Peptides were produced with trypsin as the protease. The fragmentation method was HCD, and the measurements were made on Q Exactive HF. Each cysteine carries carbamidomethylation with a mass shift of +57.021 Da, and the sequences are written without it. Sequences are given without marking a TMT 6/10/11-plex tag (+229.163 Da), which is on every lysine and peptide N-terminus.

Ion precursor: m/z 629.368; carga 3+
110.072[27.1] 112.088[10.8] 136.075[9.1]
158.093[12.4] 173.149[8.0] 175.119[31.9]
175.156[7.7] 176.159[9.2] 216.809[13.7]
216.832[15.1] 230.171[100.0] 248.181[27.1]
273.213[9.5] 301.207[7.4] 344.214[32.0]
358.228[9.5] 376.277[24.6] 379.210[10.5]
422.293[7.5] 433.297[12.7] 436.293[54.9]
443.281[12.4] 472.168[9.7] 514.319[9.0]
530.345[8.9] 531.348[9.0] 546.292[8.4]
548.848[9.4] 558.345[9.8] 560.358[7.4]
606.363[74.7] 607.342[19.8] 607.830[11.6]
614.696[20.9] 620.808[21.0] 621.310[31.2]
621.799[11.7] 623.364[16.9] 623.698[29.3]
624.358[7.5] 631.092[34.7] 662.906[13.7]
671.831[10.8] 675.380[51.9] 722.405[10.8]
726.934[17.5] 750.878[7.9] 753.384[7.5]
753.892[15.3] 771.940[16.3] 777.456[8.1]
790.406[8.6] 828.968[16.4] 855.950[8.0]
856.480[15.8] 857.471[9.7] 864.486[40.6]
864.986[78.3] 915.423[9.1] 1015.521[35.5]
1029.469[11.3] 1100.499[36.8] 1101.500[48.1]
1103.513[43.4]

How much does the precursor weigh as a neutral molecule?
A neutral mass of 1885.082 Da follows from (m/z − 1.00728) × 3.

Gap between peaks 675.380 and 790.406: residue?
The gap comes to 115.026. The residue that fits is aspartate (D), residue mass 115.027.

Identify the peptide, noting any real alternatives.
NVAKPQDLQTTGR
Confidence: very high

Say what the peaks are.
immonium R-NH3: 112.09
y1-NH3: 158.09
y1: 175.12
cleaved tag: 230.17
b1: 344.21
b4++: 436.29
b2: 443.28
b3: 514.32
b6++: 548.85
b7++: 606.36
parent-H2O+++: 623.36
parent-NH3+++: 623.70
b8++: 662.91
y6: 675.38
y11++: 722.41
b9++: 726.93
y12++: 771.94
b10++: 777.46
y7: 790.41
y9: 1015.52